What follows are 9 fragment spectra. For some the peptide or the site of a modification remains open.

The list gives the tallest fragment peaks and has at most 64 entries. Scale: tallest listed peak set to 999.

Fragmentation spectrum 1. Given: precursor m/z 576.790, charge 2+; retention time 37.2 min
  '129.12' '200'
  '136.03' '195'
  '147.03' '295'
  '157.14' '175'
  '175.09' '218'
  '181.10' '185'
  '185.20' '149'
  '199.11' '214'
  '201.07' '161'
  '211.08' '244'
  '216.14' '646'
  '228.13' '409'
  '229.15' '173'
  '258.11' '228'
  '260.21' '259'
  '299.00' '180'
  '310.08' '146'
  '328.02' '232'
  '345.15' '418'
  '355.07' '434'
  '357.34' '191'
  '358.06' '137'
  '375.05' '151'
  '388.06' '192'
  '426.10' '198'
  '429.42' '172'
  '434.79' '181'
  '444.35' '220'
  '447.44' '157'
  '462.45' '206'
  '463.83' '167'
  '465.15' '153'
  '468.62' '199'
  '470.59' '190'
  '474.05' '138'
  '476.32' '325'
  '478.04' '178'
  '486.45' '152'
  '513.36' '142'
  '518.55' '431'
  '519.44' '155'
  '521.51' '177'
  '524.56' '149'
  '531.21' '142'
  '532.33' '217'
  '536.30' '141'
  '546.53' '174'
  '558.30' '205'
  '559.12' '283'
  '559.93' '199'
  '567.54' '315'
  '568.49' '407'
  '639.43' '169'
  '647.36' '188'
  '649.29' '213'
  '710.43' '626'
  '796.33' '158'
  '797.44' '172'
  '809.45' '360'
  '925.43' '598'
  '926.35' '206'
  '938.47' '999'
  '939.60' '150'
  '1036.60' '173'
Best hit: VQEMNYIQK
Reliability: possible
Interpreted peaks: [(147.03, "y1"), (388.06, "y3"), (796.33, "y6"), (925.43, "y7"), (228.13, "b2"), (357.34, "b3"), (129.12, "y1-H2O"), (258.11, "y2-NH3"), (211.08, "b2-NH3"), (567.54, "p-H2O(2+)"), (136.03, "Y immonium"), (926.35, "y7+i")]

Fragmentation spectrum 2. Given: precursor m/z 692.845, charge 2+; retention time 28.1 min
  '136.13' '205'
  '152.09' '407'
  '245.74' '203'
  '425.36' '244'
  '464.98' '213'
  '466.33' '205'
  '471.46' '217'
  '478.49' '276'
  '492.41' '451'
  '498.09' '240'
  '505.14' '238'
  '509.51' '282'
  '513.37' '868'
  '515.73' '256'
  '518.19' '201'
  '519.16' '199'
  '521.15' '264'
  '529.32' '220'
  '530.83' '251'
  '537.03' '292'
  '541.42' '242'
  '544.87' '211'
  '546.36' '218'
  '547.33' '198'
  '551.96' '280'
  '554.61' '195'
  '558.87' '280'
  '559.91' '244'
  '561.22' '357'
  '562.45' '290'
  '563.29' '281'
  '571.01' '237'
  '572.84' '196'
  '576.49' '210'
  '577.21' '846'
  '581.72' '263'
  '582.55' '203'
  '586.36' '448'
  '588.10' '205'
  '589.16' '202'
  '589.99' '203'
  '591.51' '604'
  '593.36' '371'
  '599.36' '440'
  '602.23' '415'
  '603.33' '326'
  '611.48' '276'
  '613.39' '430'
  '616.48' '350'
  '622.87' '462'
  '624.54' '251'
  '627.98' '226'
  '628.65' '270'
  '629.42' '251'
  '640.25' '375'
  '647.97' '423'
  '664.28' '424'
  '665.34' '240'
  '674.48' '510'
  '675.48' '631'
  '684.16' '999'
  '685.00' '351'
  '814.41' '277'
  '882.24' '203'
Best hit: unassigned

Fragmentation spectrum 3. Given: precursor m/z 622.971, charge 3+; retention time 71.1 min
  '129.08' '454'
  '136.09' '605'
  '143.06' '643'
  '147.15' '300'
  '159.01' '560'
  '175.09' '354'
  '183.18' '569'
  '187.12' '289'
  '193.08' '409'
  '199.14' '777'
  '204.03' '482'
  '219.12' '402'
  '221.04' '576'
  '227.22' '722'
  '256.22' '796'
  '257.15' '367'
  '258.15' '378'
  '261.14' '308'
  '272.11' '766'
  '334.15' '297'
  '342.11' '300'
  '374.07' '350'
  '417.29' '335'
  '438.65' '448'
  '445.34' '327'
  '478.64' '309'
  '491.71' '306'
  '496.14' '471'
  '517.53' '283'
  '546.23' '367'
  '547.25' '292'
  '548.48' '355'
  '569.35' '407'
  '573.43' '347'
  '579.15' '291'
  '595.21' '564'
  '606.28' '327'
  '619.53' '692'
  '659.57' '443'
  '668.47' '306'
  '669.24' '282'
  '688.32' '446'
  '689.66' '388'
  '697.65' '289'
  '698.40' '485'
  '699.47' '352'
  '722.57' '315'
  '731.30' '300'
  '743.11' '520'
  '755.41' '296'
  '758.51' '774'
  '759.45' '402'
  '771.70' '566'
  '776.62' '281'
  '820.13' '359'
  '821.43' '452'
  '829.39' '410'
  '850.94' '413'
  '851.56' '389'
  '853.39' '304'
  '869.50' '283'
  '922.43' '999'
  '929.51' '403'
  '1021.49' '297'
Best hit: unknown

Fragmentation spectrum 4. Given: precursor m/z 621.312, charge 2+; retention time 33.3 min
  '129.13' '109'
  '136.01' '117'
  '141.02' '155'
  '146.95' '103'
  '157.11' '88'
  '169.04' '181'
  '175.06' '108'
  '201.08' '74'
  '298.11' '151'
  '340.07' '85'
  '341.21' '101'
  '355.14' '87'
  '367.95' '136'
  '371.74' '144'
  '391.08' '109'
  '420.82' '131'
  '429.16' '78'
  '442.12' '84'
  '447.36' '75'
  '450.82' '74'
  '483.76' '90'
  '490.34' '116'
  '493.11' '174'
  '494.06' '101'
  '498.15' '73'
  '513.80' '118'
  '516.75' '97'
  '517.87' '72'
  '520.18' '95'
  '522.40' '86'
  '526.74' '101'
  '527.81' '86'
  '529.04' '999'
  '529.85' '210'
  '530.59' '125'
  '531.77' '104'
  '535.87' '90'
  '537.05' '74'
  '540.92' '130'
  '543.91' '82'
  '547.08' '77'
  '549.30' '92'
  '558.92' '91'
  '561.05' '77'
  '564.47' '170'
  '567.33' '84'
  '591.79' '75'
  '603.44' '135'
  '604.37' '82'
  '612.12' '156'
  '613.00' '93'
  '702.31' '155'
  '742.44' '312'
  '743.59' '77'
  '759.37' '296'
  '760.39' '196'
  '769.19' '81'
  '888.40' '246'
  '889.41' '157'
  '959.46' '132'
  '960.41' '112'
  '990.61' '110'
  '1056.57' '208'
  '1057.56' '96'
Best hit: no confident match

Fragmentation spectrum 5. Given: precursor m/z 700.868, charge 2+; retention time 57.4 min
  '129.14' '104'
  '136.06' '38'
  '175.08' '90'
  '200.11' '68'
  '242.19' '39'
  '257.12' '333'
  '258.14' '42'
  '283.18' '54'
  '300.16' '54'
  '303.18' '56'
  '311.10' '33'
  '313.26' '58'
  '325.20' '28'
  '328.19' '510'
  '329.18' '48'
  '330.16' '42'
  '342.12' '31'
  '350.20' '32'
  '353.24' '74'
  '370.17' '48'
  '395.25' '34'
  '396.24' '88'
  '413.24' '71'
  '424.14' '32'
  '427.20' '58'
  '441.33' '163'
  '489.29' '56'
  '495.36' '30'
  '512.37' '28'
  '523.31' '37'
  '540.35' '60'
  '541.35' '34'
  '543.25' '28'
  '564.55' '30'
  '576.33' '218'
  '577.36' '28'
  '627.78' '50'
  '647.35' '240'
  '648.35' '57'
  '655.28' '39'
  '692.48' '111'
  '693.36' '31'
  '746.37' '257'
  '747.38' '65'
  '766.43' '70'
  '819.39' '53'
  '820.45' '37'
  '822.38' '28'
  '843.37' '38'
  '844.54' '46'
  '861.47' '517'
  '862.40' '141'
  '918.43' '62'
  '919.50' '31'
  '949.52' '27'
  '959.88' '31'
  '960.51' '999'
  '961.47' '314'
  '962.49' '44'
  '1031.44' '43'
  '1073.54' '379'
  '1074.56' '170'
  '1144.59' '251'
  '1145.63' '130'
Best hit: no confident match

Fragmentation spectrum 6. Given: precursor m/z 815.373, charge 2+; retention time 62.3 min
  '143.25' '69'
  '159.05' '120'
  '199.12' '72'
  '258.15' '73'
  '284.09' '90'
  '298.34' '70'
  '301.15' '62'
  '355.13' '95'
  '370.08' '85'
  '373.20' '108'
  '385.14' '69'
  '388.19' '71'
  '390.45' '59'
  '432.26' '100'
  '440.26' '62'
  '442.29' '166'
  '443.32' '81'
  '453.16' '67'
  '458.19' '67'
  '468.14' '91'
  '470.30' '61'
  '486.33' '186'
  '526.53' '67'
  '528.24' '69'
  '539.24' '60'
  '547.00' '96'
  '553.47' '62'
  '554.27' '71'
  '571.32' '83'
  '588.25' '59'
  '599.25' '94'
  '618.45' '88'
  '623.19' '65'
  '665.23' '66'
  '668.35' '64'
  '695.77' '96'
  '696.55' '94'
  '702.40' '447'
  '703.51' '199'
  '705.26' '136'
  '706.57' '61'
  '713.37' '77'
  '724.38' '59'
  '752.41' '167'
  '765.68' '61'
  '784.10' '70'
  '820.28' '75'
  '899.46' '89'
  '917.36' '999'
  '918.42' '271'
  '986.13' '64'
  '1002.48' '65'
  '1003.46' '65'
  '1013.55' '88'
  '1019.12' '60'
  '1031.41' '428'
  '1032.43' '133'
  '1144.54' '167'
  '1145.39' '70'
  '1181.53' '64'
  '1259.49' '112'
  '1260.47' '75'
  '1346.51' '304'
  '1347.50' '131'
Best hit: unknown

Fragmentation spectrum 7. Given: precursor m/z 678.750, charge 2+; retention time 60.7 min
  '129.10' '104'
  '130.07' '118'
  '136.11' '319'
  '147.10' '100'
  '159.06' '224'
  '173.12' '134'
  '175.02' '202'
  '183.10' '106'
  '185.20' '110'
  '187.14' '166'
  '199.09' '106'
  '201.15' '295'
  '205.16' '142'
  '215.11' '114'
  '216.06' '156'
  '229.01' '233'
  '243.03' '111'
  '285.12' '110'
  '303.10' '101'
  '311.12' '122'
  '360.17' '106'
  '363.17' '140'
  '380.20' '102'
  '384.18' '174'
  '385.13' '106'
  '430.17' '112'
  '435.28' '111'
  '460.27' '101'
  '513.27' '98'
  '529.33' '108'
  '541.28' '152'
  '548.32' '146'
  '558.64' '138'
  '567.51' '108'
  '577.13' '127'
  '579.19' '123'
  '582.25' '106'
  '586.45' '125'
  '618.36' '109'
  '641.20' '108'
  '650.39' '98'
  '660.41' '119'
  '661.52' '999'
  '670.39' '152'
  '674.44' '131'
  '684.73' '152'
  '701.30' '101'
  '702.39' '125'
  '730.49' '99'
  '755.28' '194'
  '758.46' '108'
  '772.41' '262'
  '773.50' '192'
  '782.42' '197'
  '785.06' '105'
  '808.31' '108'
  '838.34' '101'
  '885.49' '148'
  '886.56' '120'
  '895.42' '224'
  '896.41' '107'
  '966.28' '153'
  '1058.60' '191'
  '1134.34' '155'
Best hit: unidentified

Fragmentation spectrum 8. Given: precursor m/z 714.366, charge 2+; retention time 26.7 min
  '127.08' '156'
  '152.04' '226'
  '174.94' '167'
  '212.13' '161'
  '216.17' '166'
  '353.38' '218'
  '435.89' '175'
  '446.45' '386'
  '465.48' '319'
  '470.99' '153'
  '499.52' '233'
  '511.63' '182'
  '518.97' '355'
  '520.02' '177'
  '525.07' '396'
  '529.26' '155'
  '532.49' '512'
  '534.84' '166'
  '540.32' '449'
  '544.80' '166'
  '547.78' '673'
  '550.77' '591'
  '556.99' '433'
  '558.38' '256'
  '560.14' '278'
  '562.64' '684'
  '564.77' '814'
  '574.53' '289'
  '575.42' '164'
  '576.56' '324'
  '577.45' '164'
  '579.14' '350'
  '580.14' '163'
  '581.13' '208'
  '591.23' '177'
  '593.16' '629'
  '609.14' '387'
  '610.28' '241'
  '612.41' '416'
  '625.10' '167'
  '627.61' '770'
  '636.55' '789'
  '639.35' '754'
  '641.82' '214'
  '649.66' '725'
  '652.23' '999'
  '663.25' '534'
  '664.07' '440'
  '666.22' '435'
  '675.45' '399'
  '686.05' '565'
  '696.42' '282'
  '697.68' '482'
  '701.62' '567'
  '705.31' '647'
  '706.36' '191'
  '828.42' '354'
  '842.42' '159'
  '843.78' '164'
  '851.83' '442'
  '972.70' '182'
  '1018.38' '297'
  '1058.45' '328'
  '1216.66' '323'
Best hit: QLQSEQPQTAAAR
Reliability: unlikely
Interpreted peaks: [(174.94, "y1"), (842.42, "y8"), (1058.45, "y10"), (353.38, "b3-NH3"), (558.38, "a5"), (696.42, "b6-H2O or y7-H2O"), (705.31, "p-H2O(2+)")]

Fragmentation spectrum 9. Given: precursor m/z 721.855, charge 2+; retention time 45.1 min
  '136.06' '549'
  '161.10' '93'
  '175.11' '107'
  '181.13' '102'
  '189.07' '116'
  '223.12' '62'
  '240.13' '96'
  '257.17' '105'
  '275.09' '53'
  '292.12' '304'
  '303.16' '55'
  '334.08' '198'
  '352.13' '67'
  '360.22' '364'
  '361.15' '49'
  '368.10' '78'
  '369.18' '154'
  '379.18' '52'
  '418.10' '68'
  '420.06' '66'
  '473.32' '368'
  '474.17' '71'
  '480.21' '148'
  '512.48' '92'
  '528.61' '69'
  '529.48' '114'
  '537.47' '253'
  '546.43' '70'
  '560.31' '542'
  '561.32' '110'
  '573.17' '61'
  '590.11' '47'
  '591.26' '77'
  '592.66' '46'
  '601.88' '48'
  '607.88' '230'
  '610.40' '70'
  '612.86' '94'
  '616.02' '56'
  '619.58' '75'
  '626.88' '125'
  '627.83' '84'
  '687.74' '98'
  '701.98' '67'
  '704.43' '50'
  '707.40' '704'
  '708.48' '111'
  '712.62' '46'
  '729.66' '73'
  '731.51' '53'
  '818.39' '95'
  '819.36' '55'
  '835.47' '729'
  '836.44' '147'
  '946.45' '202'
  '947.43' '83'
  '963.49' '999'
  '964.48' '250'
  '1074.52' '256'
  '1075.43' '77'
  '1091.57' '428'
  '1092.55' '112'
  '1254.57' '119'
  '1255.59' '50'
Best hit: not identified

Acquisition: The specimen is from Homo sapiens. Experimental condition: strain: HEK293T; material: cells; treatment: biotin; extract: streptavidin pull-down of biotinylated proteins. Proteins were proteolysed with trypsin. Acquisition details: instrument Orbitrap Fusion, fragmentation HCD. Expect fragment mass errors of up to 0.5 m/z.